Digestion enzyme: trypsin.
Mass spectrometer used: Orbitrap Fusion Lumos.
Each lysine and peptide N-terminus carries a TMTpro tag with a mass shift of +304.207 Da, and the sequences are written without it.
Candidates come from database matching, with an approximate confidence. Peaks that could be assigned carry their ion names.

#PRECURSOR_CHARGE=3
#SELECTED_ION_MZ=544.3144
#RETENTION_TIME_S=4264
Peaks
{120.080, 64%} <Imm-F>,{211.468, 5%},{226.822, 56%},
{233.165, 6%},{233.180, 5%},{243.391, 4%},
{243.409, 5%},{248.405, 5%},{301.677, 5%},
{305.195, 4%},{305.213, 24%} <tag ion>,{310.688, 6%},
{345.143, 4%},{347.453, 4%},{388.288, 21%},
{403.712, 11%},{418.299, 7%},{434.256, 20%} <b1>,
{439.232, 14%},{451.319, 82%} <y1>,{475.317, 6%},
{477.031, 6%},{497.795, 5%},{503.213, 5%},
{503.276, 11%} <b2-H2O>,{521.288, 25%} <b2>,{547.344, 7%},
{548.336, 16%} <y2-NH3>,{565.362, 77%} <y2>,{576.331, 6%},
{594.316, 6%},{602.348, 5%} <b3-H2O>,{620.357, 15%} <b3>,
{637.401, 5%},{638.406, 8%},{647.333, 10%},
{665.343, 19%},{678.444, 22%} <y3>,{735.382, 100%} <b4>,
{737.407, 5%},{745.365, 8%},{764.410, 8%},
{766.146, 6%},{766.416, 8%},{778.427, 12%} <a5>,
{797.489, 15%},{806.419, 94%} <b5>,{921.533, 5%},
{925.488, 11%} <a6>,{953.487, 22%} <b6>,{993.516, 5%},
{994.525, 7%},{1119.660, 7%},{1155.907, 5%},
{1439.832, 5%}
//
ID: ESVN[+0.9840]AFLNK (very strong)
Elemental formula: C61[13C]14H121N13[15N]4O22 | Precursor error: -0.6 ppm | Cleavages seen: 8 of 8 | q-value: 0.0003 | Organism: Bdellovibrio bacteriovorus | Order taken from the database: none